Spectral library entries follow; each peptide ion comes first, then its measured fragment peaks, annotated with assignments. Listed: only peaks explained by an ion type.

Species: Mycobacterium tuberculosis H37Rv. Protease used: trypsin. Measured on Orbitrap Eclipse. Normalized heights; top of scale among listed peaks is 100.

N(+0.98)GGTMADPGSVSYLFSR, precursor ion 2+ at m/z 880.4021
120.080 [2.54][immonium F] 175.118 [3.59][y1] 230.076 [2.65][b3] 262.151 [4.79][y2] 303.132 [1.91][a4] 313.115 [11.96][b4-18] 318.113 [2.87][internal-MAD] 331.125 [8.51][b4] 409.219 [4.97][y3] 444.157 [9.27][b5-18]
462.168 [3.34][b5] 515.193 [7.48][b6-18] 522.303 [3.46][y4] 533.203 [4.09][b6] 556.792 [3.33][y10^2] 630.224 [4.12][b7-18] 648.233 [5.62][b7] 772.401 [8.92][y6] 871.466 [4.51][y7] 958.504 [2.74][y8]
1015.522 [6.93][y9] 1094.563 [2.88][y10-18] 1112.574 [100.00][y10] 1227.601 [19.93][y11] 1298.635 [11.78][y12] 1429.681 [3.63][y13]
Assignment confidence: confident

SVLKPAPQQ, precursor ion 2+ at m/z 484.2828
130.050 [24.21][y1-17] 147.077 [25.63][y1] 159.113 [100.00][a2] 169.097 [2.62][b2-18] 187.108 [26.17][b2] 198.124 [2.87][internal-PQ-28] 226.119 [23.16][internal-PQ] 242.187 [11.16][internal-LK] 257.125 [3.94][y2-18] 258.109 [4.48][y2-17]
275.135 [3.22][y2] 297.193 [4.85][internal-KPA] 300.192 [4.07][b3] 355.162 [22.07][y3-17] 372.189 [42.82][y3] 394.209 [9.64][internal-PAPQ] 410.277 [4.55][b4-18] 443.225 [3.24][y4] 507.328 [3.22][b5-18] 523.252 [6.10][y5-17]
525.346 [3.10][b5] 540.279 [28.49][y5] 568.383 [2.44][a6] 596.377 [23.66][b6] 651.349 [5.08][y6-17] 668.373 [15.06][y6] 764.430 [11.69][y7-17] 781.456 [32.30][y7] 821.488 [8.36][b8]
Assignment confidence: confident